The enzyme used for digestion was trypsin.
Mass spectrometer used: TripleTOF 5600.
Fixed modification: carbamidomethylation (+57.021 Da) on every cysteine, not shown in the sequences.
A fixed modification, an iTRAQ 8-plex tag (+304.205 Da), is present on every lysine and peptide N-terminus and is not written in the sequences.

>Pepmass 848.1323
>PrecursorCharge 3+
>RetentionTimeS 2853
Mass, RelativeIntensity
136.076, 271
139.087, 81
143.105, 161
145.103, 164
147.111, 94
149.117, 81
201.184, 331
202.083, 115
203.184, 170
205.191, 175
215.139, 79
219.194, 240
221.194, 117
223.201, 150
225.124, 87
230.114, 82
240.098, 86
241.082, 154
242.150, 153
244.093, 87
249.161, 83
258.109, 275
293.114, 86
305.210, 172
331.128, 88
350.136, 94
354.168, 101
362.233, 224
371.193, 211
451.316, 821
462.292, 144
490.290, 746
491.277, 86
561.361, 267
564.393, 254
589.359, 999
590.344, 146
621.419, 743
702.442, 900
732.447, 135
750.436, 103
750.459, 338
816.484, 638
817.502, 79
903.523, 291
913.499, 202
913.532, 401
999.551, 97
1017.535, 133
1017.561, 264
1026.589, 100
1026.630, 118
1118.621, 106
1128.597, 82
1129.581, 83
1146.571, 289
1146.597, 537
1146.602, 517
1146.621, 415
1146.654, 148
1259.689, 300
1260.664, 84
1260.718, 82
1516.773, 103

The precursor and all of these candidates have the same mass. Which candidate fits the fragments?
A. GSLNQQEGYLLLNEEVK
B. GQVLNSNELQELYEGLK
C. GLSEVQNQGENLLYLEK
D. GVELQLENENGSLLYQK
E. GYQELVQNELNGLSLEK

The answer is GQVLNSNELQELYEGLK, option B. Matched b and y ions: 2 for A, 15 for B, 2 for C, 3 for D and 3 for E.

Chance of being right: 0.99
Peak assignments: immonium Y = 136.076, int(NS) = 202.083, int(QE-CO) = 230.114, int(QE-H2O) = 240.098, int(LQ) = 242.150, int(NE) = 244.093, int(QE) = 258.109, int(YE) = 293.114, tag ion = 305.210, int(YEG) = 350.136, b(1)+ = 362.233, int(ELQ) = 371.193, y(1)+ = 451.316, a(2)+ = 462.292, b(2)+ = 490.290, a(3)+ = 561.361, y(2)+ = 564.393, b(3)+ = 589.359, y(3)+ = 621.419, b(4)+ = 702.442, y(4)-H2O+ = 732.447, y(4)+ = 750.459, b(5)+ = 816.484, b(6)+ = 903.523, y(5)+ = 913.532, b(7)-H2O+ = 999.551, b(7)+ = 1017.561, b(8)-H2O+ = 1128.597, b(8)-NH3+ = 1129.581, b(8)+ = 1146.602, b(9)+ = 1259.689, b(11)+ = 1516.773